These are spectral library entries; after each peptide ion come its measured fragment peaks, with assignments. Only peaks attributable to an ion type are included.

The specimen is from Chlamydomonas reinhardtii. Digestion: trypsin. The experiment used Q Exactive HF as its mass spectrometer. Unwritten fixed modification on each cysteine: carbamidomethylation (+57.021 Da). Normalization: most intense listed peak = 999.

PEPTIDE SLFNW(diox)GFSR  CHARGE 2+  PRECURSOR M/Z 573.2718
120.081 59 imm(F)
173.129 152 a2
175.119 18 y1
201.123 36 b2
409.220 18 y3
466.240 106 y4
667.282 240 y5-NH3
684.311 171 y5
781.323 104 y6-NH3
798.353 586 y6
928.400 70 y7-NH3
945.420 999 y7
How sure: strong